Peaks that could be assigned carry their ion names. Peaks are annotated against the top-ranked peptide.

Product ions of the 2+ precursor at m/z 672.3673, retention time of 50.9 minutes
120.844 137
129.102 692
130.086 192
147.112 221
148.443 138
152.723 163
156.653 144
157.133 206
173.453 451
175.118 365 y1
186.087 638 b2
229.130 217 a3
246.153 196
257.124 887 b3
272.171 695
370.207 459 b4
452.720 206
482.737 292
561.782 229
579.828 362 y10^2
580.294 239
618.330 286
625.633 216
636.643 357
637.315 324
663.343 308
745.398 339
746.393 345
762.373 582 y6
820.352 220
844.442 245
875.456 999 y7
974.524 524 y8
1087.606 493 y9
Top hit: NAALVLSQDKER [0.99]
Modified residues: none | Formula: C56H98N18O20 | Precursor mass error: -0.3 ppm | Intensity explained: 45% | Bond coverage: 6 of 11 | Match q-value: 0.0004 | Protein match: UvrABC system protein C (uvrC, A0ABV1D6Q2) | Location: 360-371 | Species: Enterocloster hominis | Observed mass: 1342.720 Da | Order taken from the database: N1-A2, S7-E11

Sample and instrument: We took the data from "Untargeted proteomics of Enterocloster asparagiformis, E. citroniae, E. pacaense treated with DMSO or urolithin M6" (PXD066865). Conditions of this sample: material: cell lysate; treatment: vehicle (DMSO); time: 4 h. The digesting enzyme was trypsin. For these measurements the instrument was Orbitrap Fusion.